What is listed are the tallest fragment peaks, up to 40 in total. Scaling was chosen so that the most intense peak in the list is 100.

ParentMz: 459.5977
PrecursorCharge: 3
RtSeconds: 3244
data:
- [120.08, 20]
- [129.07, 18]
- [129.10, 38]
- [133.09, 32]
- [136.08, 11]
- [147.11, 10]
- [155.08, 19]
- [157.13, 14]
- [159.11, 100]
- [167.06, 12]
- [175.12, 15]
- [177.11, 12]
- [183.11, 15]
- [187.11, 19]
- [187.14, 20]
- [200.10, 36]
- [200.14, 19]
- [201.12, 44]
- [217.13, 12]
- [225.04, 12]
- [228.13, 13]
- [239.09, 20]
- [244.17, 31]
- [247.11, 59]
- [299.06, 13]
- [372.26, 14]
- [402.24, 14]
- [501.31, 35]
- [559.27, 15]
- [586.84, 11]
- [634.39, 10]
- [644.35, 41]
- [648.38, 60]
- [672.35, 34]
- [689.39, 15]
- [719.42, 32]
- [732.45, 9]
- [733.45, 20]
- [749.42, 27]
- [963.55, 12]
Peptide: SVQVTIDYVKPK
Conf.: 0.99
Other candidates: -
From protein: Transcriptional coactivator p100 (A0A0F7SXJ9)
Organism: Phaffia rhodozyma
Observed mass: 1375.771 Da
Stretches of unproven order: S1-V2, Q3-V4, T5-I6, Y8-V9
Peaks accounted for: 147.11 is y1, 244.17 is y2, 372.26 is y3, 634.39 is y5, 749.42 is y6, 963.55 is y8, 187.11 is b2, 129.10 is y1-18, 586.84 is y10-18^2, 159.11 is a2, 136.08 is imm. Y
Probable second peptide in the scan: AGAAFVNLR, 2+, precursor 459.76. Ions: 129.07 is b2, 175.12 is y1, 200.10 is b3, 402.24 is y3, 501.31 is y4, 648.38 is y5, 719.42 is y6

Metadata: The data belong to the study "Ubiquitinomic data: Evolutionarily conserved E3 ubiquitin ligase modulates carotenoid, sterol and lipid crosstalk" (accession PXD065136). The sample is from Phaffia rhodozyma. Recorded for this sample: strain: CBS 6938; genotype: wild type; material: cells; time: 12 h culture; extract: K-ε-GG ubiquitin remnant peptide enrichment. Proteolytic enzyme: trypsin. Spectra were recorded on Q Exactive HF-X using HCD fragmentation.